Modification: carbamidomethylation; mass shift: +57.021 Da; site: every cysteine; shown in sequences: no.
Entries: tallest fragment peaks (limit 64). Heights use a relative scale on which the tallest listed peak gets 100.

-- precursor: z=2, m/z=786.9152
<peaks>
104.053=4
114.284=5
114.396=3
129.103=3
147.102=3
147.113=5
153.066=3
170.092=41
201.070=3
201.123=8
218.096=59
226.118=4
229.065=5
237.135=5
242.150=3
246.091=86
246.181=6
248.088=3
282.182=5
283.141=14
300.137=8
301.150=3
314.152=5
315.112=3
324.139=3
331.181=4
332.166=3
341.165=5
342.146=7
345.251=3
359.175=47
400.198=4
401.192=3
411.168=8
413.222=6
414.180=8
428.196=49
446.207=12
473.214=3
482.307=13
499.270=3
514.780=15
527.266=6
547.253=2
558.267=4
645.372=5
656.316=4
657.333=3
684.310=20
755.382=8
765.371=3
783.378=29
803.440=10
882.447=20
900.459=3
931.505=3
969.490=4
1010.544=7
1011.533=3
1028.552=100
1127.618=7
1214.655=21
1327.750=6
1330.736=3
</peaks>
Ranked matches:
- NMLSVPQGTYHVVK (prob. 99%)
Calculated monoisotopic mass: 1571.8130 Da
Mass error: +1.8 ppm
Bonds covered: 11 of 13
Protein: Flagellar radial spoke protein 2 (RSP2, Q6UBQ3)
Protein positions: 485-498
Species: Chlamydomonas reinhardtii
Measured neutral mass: 1571.816 Da
Order not shown by the fragments: N1-M2, G8-T9
Matched peaks: 147.113 [y1]; 246.181 [y2]; 345.251 [y3]; 482.307 [y4]; 645.372 [y5]; 803.440 [y7]; 931.505 [y8]; 1028.552 [y9]; 514.780 [y9^2]; 1127.618 [y10]; 1214.655 [y11]; 1327.750 [y12]; 246.091 [b2]; 359.175 [b3]; 446.207 [b4]; 129.103 [y1-18]; 1010.544 [y9-18]; 1011.533 [y9-17]; 229.065 [b2-17]; 341.165 [b3-18]; 342.146 [b3-17]; 428.196 [b4-18]; 527.266 [b5-18]; 218.096 [a2]; 331.181 [a3]; 201.123 [LS internal]; 226.118 [PQ internal]; 237.135 [HV internal]; 283.141 [PQG internal]; 314.152 [MLS-18 internal]; 332.166 [MLS internal]; 400.198 [YHV internal]; 499.270 [YHVV internal]; 547.253 [PQGTY internal]; 684.310 [PQGTYH internal]; 104.053 [M immonium]

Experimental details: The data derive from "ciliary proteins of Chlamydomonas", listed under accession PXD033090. Sample source (organism): Chlamydomonas reinhardtii. Recorded for this sample: strain: 21gr (CC-1690, mt+); genotype: wild type; material: cilia. enzyme=trypsin. MS instrument: Q Exactive HF | fragmentation: HCD.